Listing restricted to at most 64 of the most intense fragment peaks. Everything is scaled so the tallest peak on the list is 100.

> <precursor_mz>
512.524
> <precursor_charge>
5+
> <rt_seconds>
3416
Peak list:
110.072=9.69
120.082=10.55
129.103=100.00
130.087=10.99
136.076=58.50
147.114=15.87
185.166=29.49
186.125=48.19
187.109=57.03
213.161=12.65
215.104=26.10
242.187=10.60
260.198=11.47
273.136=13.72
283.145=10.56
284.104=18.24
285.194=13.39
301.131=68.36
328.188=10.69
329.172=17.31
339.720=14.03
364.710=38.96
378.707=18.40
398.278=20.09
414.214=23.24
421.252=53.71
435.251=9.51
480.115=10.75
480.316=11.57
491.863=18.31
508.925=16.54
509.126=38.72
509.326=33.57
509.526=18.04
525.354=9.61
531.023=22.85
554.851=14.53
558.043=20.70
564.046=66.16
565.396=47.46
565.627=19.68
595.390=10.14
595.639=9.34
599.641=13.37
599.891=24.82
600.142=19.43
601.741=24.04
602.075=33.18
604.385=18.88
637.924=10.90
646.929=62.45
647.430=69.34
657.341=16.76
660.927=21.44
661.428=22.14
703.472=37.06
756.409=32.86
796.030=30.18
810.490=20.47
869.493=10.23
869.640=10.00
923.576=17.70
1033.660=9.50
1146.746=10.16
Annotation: 147.11 [y1 +K], 260.20 [y2 +I], 869.64 [y7], 491.86 [y8 2+ +L], 565.40 [y9 2+ +F], 646.93 [y10 2+ +Y], 703.47 [y11 2+ +I], 796.03 [y13 2+ +GK], 531.02 [y13 3+], 564.05 [y14 3+ +V], 601.74 [y15 3+ +I], 301.13 [b2 +YH], 414.21 [b3 +L], 657.34 [b5 +KD], 329.17 [b5 2+], 756.41 [b6 +V], 378.71 [b6 2+], 869.49 [b7 +I], 435.25 [b7 2+], 129.10 [y1-H2O], 130.09 [y1-NH3], 242.19 [y2-H2O], 273.14 [a2], 508.93 [parent-H2O 5+], 509.13 [parent-NH3 5+], 185.17 [VI-CO internal], 186.13 [GK internal], 187.11 [DV-CO internal], 213.16 [VI internal], 215.10 [DV internal], 285.19 [VGK internal], 328.19 [DVI internal], 398.28 [IVGK internal], 110.07 [imm H], 120.08 [imm F], 136.08 [imm Y], 509.33 [parent-NH3 5+ 13C], 509.53 [parent-NH3 5+ 13C2], 602.08 [y15 3+ 13C], 647.43 [y10 2+ 13C]
Ranked matches:
  YHLKDVIVGKIYFLLVRIKIK	very high
Calculated mass: 2557.5876 Da | Matched intensity: 73% | Neutral mass: 2557.584 Da

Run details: The biological material was derived from Homo sapiens. The digesting enzyme was trypsin. Method used for fragmentation: HCD.